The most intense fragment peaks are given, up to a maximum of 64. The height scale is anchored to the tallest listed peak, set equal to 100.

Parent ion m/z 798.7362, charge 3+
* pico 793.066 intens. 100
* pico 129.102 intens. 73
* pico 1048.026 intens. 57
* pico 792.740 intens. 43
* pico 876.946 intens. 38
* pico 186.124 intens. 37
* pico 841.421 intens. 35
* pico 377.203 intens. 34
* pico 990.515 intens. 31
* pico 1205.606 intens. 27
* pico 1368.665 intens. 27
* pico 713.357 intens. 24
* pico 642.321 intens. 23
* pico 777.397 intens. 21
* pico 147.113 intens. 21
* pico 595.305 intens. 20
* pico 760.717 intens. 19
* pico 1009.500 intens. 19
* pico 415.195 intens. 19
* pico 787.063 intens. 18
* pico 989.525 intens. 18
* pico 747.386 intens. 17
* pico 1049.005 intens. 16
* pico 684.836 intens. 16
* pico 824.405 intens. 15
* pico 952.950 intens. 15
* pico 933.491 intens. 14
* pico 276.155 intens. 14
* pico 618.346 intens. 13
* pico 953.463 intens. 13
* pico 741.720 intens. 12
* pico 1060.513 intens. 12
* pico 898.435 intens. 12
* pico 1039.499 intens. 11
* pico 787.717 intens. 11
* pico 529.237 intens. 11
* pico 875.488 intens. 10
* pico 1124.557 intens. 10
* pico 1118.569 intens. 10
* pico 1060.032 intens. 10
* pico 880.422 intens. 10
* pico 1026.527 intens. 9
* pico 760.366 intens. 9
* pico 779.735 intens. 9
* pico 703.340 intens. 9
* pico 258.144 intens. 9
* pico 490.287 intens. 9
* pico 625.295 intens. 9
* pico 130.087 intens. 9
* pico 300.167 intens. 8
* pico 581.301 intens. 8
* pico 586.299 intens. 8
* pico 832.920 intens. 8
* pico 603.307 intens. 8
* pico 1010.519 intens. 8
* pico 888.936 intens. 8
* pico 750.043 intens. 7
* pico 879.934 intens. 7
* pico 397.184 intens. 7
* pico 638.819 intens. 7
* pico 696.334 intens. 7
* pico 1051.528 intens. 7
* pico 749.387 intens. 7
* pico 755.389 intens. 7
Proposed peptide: GGGKDNLAQGKYSENKEQITEK [99%]
Formula: C100H164N30O38; Share of listed intensity explained: 89%; Cleavages seen: 19 of 21; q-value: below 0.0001; Protein: Alanine--tRNA ligase (alaS, P61710); Position in protein: 864-885; Residues the ladder does not order: G3-K4
Peak assignments: 129.102 -> y1-H2O+; 130.087 -> y1-NH3+; 147.113 -> y1+; 186.124 -> int GK; 258.144 -> y2-H2O+; 276.155 -> y2+; 300.167 -> b4+; 377.203 -> y3+; 397.184 -> b5-H2O+; 415.195 -> b5+; 490.287 -> y4+; 529.237 -> b6+; 586.299 -> b12-H2O++; 595.305 -> b12++; 603.307 -> y10++; 618.346 -> y5+; 625.295 -> b7-NH3+; 638.819 -> b13++; 642.321 -> b7+; 684.836 -> y11++; 696.334 -> b8-NH3+; 703.340 -> b14++; 713.357 -> b8+; 747.386 -> y6+; 760.366 -> b15++; 760.717 -> y20+++; 777.397 -> y13++; 792.740 -> precursor-H2O+++; 793.066 -> precursor-NH3+++; 824.405 -> b16++; 832.920 -> y14-NH3++; 841.421 -> b9+; 875.488 -> y7+; 876.946 -> y15++; 879.934 -> b17-H2O++; 880.422 -> b10-H2O+; 888.936 -> b17++; 898.435 -> b10+; 933.491 -> y16++; 952.950 -> b18++; 989.525 -> y8+; 990.515 -> y17++; 1009.500 -> b19++; 1026.527 -> b11+; 1039.499 -> y18-NH3++; 1048.026 -> y18++; 1051.528 -> b20-NH3++; 1060.032 -> b20++; 1118.569 -> y9+; 1124.557 -> b21++; 1205.606 -> y10+; 1368.665 -> y11+

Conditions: The study's record names Nitratidesulfovibrio vulgaris str. Hildenborough and Methanococcus maripaludis S2. The sample: treatment: monoculture; material: whole cells; medium: CCMA medium, anaerobic, 37 °C; time: stationary phase. Proteins were subjected to digestion with trypsin. The spectra come from Orbitrap Exploris 480, and fragmentation was by HCD.